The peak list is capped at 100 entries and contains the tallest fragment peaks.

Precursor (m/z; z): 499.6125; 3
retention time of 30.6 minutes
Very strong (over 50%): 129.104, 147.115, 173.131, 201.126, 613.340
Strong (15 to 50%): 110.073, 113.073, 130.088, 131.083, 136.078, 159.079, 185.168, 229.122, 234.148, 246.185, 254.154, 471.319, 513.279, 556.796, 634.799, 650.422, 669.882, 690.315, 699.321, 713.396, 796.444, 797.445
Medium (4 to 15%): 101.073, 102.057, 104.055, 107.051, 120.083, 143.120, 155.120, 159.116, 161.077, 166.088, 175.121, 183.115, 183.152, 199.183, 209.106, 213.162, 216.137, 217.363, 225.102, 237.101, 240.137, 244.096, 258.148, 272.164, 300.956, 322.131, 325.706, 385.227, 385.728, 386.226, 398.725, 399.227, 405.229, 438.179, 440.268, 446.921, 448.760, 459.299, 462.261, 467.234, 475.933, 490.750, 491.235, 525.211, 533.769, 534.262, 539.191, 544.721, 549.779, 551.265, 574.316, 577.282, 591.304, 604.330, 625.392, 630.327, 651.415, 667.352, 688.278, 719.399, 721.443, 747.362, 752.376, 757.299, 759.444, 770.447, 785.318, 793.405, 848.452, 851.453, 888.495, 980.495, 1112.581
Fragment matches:
m/z 147.115: y1
m/z 246.185: y2
m/z 173.131: y3++
m/z 459.299: y4
m/z 759.444: y7
m/z 888.495: y8
m/z 513.279: y9++
m/z 1112.581: y10
m/z 556.796: y10++
m/z 613.340: y11++
m/z 669.882: y12++
m/z 446.921: y12+++
m/z 713.396: y13++
m/z 475.933: y13+++
m/z 159.079: b2
m/z 272.164: b3
m/z 462.261: b9++
m/z 129.104: y1-H2O
m/z 130.088: y1-NH3
m/z 604.330: y11-H2O++
m/z 254.154: b3-H2O
m/z 667.352: b13-NH3++
m/z 131.083: a2
m/z 467.234: LSHE internal
m/z 102.057: immonium E
m/z 110.073: immonium H
Peptide: ASLLSHEGKN(+0.98)NVVK [probable, 90%] or ASLLSHEGKNN(+0.98)VVK [unlikely, 5%]
PTMs: deamidation on N10; Formula: C64H109N19O22; Neutral mass: 1495.816 Da

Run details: The sample: material: bacterial cells; medium: meat simulation medium; time: exponential growth phase. The digestion used trypsin. The peptide ions were fragmented by HCD; the mass spectrometer was Q Exactive HF-X.